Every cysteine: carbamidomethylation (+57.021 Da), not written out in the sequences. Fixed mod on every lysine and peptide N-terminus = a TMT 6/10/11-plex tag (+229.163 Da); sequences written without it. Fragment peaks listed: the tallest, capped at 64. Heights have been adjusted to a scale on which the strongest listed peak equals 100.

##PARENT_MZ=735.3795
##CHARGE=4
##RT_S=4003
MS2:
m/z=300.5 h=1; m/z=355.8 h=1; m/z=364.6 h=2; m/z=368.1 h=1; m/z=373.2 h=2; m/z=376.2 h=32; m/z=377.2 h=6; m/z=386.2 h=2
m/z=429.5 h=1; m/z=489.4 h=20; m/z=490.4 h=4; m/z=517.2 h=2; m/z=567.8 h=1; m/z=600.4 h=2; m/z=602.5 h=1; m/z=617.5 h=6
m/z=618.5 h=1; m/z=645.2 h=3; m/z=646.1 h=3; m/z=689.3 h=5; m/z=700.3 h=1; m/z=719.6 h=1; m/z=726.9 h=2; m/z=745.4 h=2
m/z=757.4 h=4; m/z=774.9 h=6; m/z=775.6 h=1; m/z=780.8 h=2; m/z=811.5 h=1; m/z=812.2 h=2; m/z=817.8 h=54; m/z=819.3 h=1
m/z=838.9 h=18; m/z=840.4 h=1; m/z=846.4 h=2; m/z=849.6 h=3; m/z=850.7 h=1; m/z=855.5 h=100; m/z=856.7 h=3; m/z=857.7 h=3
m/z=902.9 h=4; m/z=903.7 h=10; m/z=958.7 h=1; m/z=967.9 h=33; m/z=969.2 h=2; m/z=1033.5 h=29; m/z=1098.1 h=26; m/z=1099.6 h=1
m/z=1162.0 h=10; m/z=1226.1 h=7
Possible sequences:
- IAAYDEEIQHLYEEMEQQIK	99%
Calculated monoisotopic mass: 2937.4836 Da
Matched intensity: 29%
Backbone bonds with an ion: 5 of 19
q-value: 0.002
Protein: EF-hand calcium-binding domain-containing protein 4B (CRACR2A, Q9BSW2)
Residues: 226-245
Organism: Homo sapiens
Precursor neutral mass: 2937.489 Da
Stretches of unproven order: I1-L11, Y12-E14, M15-Q17
Assigned peaks:
| m/z | ion |
|---|---|
| 376.2 | y1 |
| 489.4 | y2 |
| 617.5 | y3 |
| 757.4 | b11²⁺ |
| 967.9 | b14²⁺ |
| 838.9 | y11²⁺ or b12²⁺ |
| 377.2 | y1 M+1 |
| 490.4 | y2 M+1 |
| 618.5 | y3 M+1 |

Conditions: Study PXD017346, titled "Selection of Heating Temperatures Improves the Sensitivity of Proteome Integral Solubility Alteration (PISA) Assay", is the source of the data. Taxon: Homo sapiens. The sample: material: cell line lysate. The peptides come from proteins digested with trypsin. How were the spectra acquired? On Orbitrap Fusion, using CID. Expect fragment mass errors of up to 0.5 m/z.